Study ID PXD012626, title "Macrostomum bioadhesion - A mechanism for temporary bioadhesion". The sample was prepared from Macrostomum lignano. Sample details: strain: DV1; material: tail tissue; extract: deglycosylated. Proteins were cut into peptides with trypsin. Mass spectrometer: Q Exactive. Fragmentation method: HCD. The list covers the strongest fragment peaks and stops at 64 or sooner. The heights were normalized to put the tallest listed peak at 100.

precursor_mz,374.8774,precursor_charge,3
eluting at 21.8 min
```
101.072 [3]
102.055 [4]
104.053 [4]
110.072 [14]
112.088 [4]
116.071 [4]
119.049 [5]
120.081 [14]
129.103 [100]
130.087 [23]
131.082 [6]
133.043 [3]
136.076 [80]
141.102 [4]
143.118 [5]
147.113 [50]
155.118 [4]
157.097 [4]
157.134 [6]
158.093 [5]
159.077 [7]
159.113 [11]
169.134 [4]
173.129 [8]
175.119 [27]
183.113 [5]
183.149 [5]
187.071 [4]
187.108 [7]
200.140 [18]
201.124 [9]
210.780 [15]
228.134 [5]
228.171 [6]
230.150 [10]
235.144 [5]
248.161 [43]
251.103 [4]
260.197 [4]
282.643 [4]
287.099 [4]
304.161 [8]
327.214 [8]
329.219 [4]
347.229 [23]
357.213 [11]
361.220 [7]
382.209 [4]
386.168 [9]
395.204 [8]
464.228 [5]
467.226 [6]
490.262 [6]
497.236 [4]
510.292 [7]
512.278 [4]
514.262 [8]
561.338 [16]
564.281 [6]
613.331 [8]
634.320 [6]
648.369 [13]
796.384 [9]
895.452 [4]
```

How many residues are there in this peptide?
The peptide is 10 residues long.

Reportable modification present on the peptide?
Modifications to report: none.

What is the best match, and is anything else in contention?
VKVGNDYVTK
Probability correct: 99%
Runners-up: none in contention

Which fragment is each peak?
147.113 is y1 +K | 248.161 is y2 +T | 347.229 is y3 +V | 510.292 is y4 +Y | 796.384 is y7 +GND | 895.452 is y8 +V | 512.278 is y9^2 +K | 228.171 is b2 +VK | 613.331 is b6 | 129.103 is y1-H2O | 130.087 is y1-NH3 | 230.150 is y2-H2O | 116.071 is y2-NH3^2 | 329.219 is y3-H2O | 304.161 is y5-H2O^2 | 155.118 is b3-H2O^2 | 287.099 is int(GND) | 386.168 is int(VGND) | 136.076 is imm(Y)